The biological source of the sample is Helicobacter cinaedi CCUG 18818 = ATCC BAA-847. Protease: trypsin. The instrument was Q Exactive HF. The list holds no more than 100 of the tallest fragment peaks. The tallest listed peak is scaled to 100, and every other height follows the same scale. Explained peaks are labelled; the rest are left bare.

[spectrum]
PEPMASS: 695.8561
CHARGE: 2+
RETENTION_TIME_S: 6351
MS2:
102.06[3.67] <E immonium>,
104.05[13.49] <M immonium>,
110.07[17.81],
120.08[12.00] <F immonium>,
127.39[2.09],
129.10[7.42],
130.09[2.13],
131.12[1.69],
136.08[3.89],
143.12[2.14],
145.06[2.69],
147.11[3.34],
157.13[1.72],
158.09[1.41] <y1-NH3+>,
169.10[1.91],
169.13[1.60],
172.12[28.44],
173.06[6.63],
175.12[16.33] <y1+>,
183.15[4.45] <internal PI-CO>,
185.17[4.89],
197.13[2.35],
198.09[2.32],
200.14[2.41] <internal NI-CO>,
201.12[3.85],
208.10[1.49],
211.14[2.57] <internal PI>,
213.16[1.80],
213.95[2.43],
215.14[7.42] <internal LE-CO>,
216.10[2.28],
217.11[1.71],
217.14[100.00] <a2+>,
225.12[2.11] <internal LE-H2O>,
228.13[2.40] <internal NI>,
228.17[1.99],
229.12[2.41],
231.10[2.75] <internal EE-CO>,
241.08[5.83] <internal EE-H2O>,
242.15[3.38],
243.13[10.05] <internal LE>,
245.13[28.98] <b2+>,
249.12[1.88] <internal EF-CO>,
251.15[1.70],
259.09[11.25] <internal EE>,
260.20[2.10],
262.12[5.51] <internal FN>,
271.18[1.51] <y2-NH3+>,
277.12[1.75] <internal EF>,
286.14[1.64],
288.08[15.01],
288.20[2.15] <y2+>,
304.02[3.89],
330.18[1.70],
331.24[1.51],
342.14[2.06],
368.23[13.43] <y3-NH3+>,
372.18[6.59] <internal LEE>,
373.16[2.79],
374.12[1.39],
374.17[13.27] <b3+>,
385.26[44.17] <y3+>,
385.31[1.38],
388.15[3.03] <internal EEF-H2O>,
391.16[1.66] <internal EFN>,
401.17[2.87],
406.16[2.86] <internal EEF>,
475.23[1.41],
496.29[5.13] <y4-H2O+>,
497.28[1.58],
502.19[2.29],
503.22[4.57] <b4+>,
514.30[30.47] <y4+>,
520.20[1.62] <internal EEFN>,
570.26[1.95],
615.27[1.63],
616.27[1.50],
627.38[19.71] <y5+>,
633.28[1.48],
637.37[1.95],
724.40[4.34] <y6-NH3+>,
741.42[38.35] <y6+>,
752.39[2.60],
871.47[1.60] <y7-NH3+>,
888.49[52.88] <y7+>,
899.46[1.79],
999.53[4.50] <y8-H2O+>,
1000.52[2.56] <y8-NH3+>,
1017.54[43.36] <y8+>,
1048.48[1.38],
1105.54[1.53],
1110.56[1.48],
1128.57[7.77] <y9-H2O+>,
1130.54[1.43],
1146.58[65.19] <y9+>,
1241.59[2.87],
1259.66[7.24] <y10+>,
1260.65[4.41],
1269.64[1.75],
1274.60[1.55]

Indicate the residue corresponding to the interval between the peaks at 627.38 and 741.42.
The match is asparagine (N): gap 114.04, residue mass 114.04.

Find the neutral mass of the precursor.
(m/z − 1.00728) × 2 = 1389.698 Da.

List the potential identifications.
MLEEFNIEPIR
Est. probability: 99%